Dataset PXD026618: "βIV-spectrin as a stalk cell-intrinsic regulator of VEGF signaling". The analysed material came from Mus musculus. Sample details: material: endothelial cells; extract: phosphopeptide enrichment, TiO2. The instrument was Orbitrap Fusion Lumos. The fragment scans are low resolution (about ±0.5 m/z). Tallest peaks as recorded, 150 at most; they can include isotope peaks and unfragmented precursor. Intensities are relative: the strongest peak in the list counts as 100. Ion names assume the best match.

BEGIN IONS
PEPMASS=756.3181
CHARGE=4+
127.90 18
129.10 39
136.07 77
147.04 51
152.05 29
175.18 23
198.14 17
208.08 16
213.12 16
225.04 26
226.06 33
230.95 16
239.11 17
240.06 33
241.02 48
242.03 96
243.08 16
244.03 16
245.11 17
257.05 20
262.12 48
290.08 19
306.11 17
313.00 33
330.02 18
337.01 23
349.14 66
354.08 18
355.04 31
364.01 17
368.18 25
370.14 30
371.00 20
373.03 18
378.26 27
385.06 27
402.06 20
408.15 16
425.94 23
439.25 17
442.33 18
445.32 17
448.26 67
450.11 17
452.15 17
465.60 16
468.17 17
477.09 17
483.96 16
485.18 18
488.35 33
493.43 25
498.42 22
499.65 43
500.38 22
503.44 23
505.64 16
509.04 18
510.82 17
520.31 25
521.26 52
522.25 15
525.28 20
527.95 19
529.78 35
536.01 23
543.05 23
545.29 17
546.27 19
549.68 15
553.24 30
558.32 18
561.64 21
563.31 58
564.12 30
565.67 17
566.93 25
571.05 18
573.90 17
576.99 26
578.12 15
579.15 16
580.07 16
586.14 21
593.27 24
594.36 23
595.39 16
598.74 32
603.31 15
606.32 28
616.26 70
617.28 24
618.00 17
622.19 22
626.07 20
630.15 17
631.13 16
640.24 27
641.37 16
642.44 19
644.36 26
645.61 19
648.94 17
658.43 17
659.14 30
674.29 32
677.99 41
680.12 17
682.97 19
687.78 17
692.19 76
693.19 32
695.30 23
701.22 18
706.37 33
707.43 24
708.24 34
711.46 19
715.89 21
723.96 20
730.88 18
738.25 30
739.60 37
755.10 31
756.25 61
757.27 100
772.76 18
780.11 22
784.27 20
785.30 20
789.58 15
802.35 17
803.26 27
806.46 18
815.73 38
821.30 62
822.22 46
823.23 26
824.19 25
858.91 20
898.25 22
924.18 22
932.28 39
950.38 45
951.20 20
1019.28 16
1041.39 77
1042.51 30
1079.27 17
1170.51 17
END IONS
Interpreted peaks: {"262.12": "y(2)", "349.14": "y(3)", "448.26": "y(4)", "563.31": "y(5)", "692.19": "y(6)", "821.30": "y(7)", "950.38": "y(8)", "706.37": "y(18)³⁺", "739.60": "y(19)³⁺", "242.03": "b(2)", "370.14": "b(3)", "245.11": "y(2)-NH3", "546.27": "y(5)-NH3", "175.18": "y(1) or y(3)²⁺", "674.29": "y(17)³⁺ or y(6)-H2O", "693.19": "y(6)+i", "951.20": "y(8)+i"}
Matches:
1. IQQQAGT[Phospho]VPHSQEEDSQEEEEDVSSR [low]
2. IQQQAGTVPHS[Phospho]QEEDSQEEEEDVSSR [very low]
3. IQQQAGTVPHSQEEDS[Phospho]QEEEEDVSSR [very low]
These differ only in where the modification sits.
Protein: Transmembrane protein 51 (Tmem51, Q99LG1)
Measured neutral mass: 3021.243 Da